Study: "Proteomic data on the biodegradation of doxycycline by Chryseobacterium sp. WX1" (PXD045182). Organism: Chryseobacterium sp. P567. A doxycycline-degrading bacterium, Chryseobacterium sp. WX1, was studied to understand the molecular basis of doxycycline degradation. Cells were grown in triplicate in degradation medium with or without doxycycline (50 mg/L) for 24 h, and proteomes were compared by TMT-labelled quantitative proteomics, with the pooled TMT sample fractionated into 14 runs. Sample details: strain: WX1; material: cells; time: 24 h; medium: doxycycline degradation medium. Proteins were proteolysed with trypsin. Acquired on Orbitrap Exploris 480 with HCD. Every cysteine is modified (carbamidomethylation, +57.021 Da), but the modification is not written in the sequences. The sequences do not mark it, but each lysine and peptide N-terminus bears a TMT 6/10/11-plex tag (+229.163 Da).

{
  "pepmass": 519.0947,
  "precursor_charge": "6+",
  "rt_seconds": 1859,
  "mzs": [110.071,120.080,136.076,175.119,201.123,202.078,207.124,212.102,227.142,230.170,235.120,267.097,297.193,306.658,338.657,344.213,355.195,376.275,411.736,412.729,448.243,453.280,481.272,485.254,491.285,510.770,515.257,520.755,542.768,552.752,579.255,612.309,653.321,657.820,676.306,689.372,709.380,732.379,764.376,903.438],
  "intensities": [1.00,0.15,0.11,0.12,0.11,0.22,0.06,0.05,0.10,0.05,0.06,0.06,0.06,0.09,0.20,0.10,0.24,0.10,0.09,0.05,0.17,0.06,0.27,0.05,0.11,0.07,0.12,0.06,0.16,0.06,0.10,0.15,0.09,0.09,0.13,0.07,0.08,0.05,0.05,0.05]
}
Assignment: NHIDLM[+15.9949]DFTLHPGGIVHGPHPGAM[+15.9949]ER, 0.90
Chemical formula: C133[13C]4H210N39[15N]O39S2
Monoisotopic mass: 3108.5225 Da
Precursor mass error: +0.7 ppm
Explained intensity: 74%
Measured neutral mass: 3108.525 Da
Stretches of unproven order: I3-D4, F8-H11, P12-V16, H17-H20, G22-E25
Peak annotations: 110.071 (immonium H), 481.272 (b(2)), 355.195 (b(4)++), 338.657 (y(6)++), 542.768 (b(7)++), 120.080 (immonium F), 612.309 (y(6)-CH4SO), 676.306 (y(6)), 175.119 (y(1)), 515.257 (y(5)-CH4SO), 579.255 (y(5)), 344.213 (b(1)), 306.658 (y(6)-CH4SO++), 657.820 (b(9)-H2O++), 411.736 (b(5)++), 709.380 (b(4)), 453.280 (a(2)), 520.755 (y(10)-CH4SO++), 235.120 (internal-HP), 552.752 (y(10)++), 207.124 (internal-HP-CO), 230.170 (intact tag), 212.102 (internal-PGG), 764.376 (y(15)++), 485.254 (b(6)++), 732.379 (y(15)-CH4SO++), 903.438 (y(9)-CH4SO)